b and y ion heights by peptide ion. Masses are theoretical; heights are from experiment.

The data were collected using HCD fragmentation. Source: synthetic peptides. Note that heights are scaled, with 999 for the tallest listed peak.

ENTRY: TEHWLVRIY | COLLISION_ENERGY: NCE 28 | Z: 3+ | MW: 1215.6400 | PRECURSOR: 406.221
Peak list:
182.081  110 = y1
231.098  30 = b2
275.671  20 = y4^2
277.622  30 = b4^2
295.165  40 = y2
368.156  200 = b3
451.266  450 = y3
461.748  140 = b7^2
493.782  240 = y7^2
518.290  20 = b8^2
550.335  999 = y4
554.236  120 = b4
558.303  320 = y8^2
663.419  400 = y5
667.320  60 = b5
849.498  500 = y6
END

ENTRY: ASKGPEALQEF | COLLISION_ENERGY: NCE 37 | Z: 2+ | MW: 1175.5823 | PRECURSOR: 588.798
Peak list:
159.076  40 = b2
166.086  999 = y1
285.648  10 = b6^2
287.171  30 = b3
295.129  50 = y2
321.166  50 = b7^2
344.193  60 = b4
377.708  20 = b8^2
441.246  40 = b5
553.280  20 = y10^2
570.288  220 = b6
641.325  549 = b7
754.409  200 = b8
882.468  80 = b9
1011.511  20 = b10
1018.520  10 = y9
END

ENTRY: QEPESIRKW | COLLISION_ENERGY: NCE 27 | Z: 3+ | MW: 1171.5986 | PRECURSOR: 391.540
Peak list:
205.097  40 = y1
258.108  20 = b2
333.192  20 = y2
345.208  100 = y5^2
409.730  80 = y6^2
420.714  10 = b7^2
458.256  999 = y7^2
484.762  170 = b8^2
489.293  60 = y3
602.377  40 = y4
689.409  240 = y5
818.452  130 = y6
END

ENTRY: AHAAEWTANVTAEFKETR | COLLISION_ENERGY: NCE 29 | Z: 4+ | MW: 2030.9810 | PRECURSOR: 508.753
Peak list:
175.119  220 = y1
209.103  320 = b2
276.167  250 = y2
280.140  160 = b3
340.690  100 = y5^2
351.178  110 = b4
405.209  250 = y3
440.730  150 = y7^2
480.220  539 = b5
491.254  909 = y8^2
533.304  130 = y4
540.788  390 = y9^2
597.809  939 = y10^2
633.328  999 = y11^2
666.299  220 = b6
680.373  280 = y5
683.852  230 = y12^2
767.347  160 = b7
809.415  170 = y6
880.452  260 = y7
981.500  360 = y8
END

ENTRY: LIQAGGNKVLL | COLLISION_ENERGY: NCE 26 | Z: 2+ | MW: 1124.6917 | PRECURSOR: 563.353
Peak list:
132.102  230 = y1
227.175  320 = b2
245.186  460 = y2
344.254  10 = y3
355.234  370 = b3
391.730  100 = b8^2
426.271  130 = b4
441.264  739 = b9^2
450.269  310 = y9^2
472.349  30 = y4
483.293  30 = b5
506.811  40 = y10^2
540.314  20 = b6
586.392  20 = y5
643.414  70 = y6
654.357  30 = b7
700.435  350 = y7
771.472  539 = y8
782.452  270 = b8
881.520  999 = b9
899.531  390 = y9
994.604  200 = b10
END

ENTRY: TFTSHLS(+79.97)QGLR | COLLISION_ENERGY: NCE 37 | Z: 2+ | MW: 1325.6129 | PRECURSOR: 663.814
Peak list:
175.119  999 = y1
249.123  979 = b2
345.224  280 = y3
350.171  420 = b3
473.283  270 = y4
489.232  200 = y8^2
END

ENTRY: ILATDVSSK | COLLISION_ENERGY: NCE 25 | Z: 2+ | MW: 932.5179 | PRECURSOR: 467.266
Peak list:
147.113  20 = y1
227.175  320 = b2
298.213  30 = b3
321.177  20 = y3
410.724  20 = y8^2
420.245  30 = y4
535.272  30 = y5
636.320  140 = y6
707.357  999 = y7
820.441  220 = y8
END

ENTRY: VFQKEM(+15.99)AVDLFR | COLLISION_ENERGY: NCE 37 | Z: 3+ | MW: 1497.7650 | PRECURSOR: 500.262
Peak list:
175.119  749 = y1
247.144  130 = b2
322.187  210 = y2
375.203  10 = b3
390.191  20 = b6^2
425.710  10 = b7^2
435.271  999 = y3
550.298  989 = y4
562.792  320 = y9^2
626.821  20 = y10^2
632.340  50 = b5
649.367  450 = y5
700.356  50 = y11^2
720.404  559 = y6
779.376  10 = b6
850.413  40 = b7
867.439  160 = y7
996.482  260 = y8
1124.577  100 = y9
END

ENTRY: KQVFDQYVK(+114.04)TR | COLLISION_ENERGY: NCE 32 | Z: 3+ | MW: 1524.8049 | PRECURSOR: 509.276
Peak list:
175.119  130 = y1
257.161  40 = b2
259.656  20 = y3^2
276.167  220 = y2
309.190  90 = y4^2
356.229  140 = b3
373.695  20 = b6^2
390.722  20 = y5^2
503.298  90 = b4
518.305  999 = y3
617.373  839 = y4
618.325  200 = b5
746.383  340 = b6
780.436  320 = y5
908.495  30 = y6
909.446  150 = b7
1008.515  20 = b8
1023.522  20 = y7
1170.590  20 = y8
END

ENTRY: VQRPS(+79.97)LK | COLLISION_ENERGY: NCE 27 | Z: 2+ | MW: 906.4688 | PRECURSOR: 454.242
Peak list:
147.113  999 = y1
228.134  310 = b2
260.197  460 = y2
384.235  899 = b3
524.248  230 = y4
680.349  270 = y5
808.408  170 = y6
END

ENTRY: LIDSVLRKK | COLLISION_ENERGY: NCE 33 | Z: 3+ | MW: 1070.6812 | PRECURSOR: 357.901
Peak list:
147.113  849 = y1
227.175  150 = b2
272.700  40 = y4^2
275.208  110 = y2
322.234  100 = y5^2
365.750  320 = y6^2
423.264  470 = y7^2
431.309  190 = y3
479.806  110 = y8^2
544.393  999 = y4
643.461  460 = y5
730.493  629 = y6
845.520  649 = y7
END

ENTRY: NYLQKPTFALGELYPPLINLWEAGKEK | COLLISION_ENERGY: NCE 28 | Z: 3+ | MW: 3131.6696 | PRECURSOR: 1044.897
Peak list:
147.113  24 = y1
276.155  24 = y2
278.114  118 = b2
391.198  129 = b3
461.272  24 = y4
519.256  59 = b4
588.824  59 = b10^2
617.335  82 = b11^2
647.351  35 = b5
650.867  24 = y11^2
661.352  47 = y6
681.856  223 = b12^2
699.393  59 = y12^2
738.398  59 = b13^2
747.919  999 = y13^2
829.451  71 = y14^2
845.452  12 = b7
847.431  47 = y7
960.515  35 = y8
973.525  24 = b17^2
992.520  59 = b8
1063.557  82 = b9
1074.558  71 = y9
1176.641  47 = b10
1187.642  47 = y10
1233.663  24 = b11
1243.670  24 = y22^2
1300.726  24 = y11
1307.718  24 = y23^2
1362.705  94 = b12
1397.779  141 = y12
1475.789  82 = b13
1494.832  505 = y13
1638.853  94 = b14
1657.895  59 = y14
END

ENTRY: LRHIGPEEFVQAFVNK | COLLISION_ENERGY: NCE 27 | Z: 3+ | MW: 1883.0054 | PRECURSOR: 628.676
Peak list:
147.113  410 = y1
261.156  330 = y2
360.224  90 = y3
402.230  220 = b7^2
407.251  160 = b3
466.751  759 = b8^2
476.766  80 = y8^2
507.293  170 = y4
520.335  270 = b4
540.285  999 = b9^2
577.357  290 = b5
578.330  320 = y5
589.819  430 = b10^2
653.849  300 = b11^2
654.335  390 = y11^2
682.846  170 = y12^2
689.367  579 = b12^2
706.388  729 = y6
739.388  120 = y13^2
762.902  270 = b13^2
803.452  90 = b7
805.457  360 = y7
807.917  70 = y14^2
812.436  150 = b14^2
885.968  80 = y15^2
932.495  90 = b8
952.525  190 = y8
1079.563  180 = b9
1081.568  160 = y9
1178.632  90 = b10
END